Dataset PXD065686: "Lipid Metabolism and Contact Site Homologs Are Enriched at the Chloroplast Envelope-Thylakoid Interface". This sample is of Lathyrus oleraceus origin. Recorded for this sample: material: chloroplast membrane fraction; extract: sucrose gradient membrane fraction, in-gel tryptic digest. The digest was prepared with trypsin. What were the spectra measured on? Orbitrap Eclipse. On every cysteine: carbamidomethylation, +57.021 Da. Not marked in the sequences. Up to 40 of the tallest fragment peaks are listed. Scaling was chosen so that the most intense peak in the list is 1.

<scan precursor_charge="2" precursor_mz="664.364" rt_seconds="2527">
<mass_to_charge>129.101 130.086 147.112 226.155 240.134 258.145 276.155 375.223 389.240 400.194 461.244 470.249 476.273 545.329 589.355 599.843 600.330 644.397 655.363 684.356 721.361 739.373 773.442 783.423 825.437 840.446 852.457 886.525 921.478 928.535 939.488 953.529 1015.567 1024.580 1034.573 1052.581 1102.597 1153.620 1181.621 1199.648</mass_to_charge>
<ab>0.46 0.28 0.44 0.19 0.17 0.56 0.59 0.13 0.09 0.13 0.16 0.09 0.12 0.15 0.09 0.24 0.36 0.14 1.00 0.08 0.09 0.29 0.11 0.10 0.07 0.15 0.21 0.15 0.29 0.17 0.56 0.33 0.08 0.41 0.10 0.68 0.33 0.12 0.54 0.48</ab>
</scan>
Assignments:
- y1 +K, 147.112
- y2 +E, 276.155
- y3 +I, 389.240
- y4 +S, 476.273
- y5 +L, 589.355
- y8 +PLE, 928.535
- y11^2+ +GGR, 599.843
- b4, 400.194
- b7 +PLE, 739.373
- b8 +L, 852.457
- b9 +S, 939.488
- b9^2+, 470.249
- b10 +I, 1052.581
- b11 +E, 1181.621
- y1-H2O, 129.101
- y1-NH3, 130.086
- y2-H2O, 258.145
- b7-H2O, 721.361
- b9-H2O, 921.478
- b9-H2O^2+, 461.244
- b10-H2O, 1034.573
- a10, 1024.580
- a11, 1153.620
- parent-H2O^2+, 655.363
Candidates, best first:
1. EGGRPLELSIEK - 0.99
Calculated mass: 1326.7143 Da
Intensity explained: 72%
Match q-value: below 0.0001
Taxon: Pisum sativum
Observed mass: 1326.713 Da
Residues whose order the peaks leave open: G2-R4, P5-E7
Looks chimeric with: KPSELEVGLVEK [z=2] - b2 226.155, y3 375.223, y5 545.329, y6 644.397, b6 684.356, y7 773.442, b7 783.423, b8 840.446, y8 886.525, b9 953.529, y9 1015.567, y10 1102.597, y11 1199.648